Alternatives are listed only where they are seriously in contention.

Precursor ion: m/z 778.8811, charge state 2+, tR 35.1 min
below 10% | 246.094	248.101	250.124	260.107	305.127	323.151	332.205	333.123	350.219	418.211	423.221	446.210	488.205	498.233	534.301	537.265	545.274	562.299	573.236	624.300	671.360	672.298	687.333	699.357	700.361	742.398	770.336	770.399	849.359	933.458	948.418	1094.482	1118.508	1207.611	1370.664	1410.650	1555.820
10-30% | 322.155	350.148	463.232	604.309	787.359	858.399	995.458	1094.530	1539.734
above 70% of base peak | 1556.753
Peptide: WYIVHAYSNFEK
Est. probability: 0.99
Next best: nothing close
PTMs: none | Formula: C76H101N17O19 | Precursor mass error: +1.1 ppm | Backbone bonds with an ion: 10 of 11 | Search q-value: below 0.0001 | Species: Caulobacter vibrioides | Neutral mass: 1555.748 Da
Identified fragments: 322.155 a2; 350.148 b2; 350.219 IVH internal; 423.221 y3; 463.232 b3; 498.233 y8++; 537.265 y4; 562.299 b4; 604.309 y10++; 624.300 y5; 671.360 a5; 699.357 b5; 742.398 a6; 770.336 y6-NH3; 770.399 b6; 787.359 y6; 858.399 y7; 933.458 b7; 995.458 y8; 1094.530 y9; 1207.611 y10; 1370.664 y11; 1410.650 b11; 1556.753 precursor

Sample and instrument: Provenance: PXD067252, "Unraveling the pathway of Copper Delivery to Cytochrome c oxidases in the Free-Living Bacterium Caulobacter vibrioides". The specimen is from Caulobacter vibrioides NA1000. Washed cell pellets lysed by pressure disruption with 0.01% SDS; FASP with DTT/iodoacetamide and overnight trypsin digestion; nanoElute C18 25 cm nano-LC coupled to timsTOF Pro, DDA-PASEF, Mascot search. Conditions of this sample: strain: NA1000; material: whole cells. Digested with trypsin. Run on timsTOF Pro.